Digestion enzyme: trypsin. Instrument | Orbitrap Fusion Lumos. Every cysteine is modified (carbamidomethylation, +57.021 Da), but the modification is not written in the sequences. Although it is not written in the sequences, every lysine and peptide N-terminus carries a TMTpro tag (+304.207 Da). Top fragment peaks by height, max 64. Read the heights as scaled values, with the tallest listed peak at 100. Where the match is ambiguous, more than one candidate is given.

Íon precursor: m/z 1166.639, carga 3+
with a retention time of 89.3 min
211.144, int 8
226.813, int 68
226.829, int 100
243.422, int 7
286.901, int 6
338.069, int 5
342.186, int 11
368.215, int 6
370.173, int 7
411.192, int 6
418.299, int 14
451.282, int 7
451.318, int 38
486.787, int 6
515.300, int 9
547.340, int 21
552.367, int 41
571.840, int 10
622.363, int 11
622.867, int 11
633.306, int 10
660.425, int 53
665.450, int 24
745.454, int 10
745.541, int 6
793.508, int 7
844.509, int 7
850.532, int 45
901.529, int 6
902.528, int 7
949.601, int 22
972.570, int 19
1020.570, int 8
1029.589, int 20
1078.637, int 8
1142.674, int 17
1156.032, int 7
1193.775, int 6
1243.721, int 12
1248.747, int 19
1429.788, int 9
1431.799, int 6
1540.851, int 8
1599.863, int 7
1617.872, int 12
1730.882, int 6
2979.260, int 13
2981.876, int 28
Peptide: LELPSGAGLTADSTPLMYQGLEVGQLTK
Match confidence: confident
Not ruled out: none in contention
Modified residues: only the fixed ones
Formula: C143[13C]14H259N33[15N]4O49S
Theoretical neutral mass: 3496.8984 Da
Explained intensity: 55%
Bond coverage: 19 of 27
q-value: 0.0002
Precursor neutral mass: 3496.895 Da
Residues the ladder does not order: P4-S5, A11-D12, S13-T14, P15-Q19, G20-L21
Fragment matches:
211.144, int 8 internal LP
226.813, int 68 unassigned
226.829, int 100 unassigned
243.422, int 7 unassigned
286.901, int 6 unassigned
338.069, int 5 unassigned
342.186, int 11 internal PLM
368.215, int 6 unassigned
370.173, int 7 internal PSGAG
411.192, int 6 unassigned
418.299, int 14 b1+
451.282, int 7 unassigned
451.318, int 38 y1+
486.787, int 6 unassigned
515.300, int 9 unassigned
547.340, int 21 b2+
552.367, int 41 y2+
571.840, int 10 unassigned
622.363, int 11 unassigned
622.867, int 11 unassigned
633.306, int 10 internal PLMYQ
660.425, int 53 b3+
665.450, int 24 y3+
745.454, int 10 unassigned
745.541, int 6 unassigned
793.508, int 7 y4+
844.509, int 7 b5+
850.532, int 45 y5+
901.529, int 6 b6+
902.528, int 7 unassigned
949.601, int 22 y6+
972.570, int 19 b7+
1020.570, int 8 unassigned
1029.589, int 20 b8+
1078.637, int 8 y7+
1142.674, int 17 b9+
1156.032, int 7 unassigned
1193.775, int 6 unassigned
1243.721, int 12 b10+
1248.747, int 19 y9+
1429.788, int 9 b12+
1431.799, int 6 unassigned
1540.851, int 8 unassigned
1599.863, int 7 b14-H2O+
1617.872, int 12 b14+
1730.882, int 6 unassigned
2979.260, int 13 unassigned
2981.876, int 28 unassigned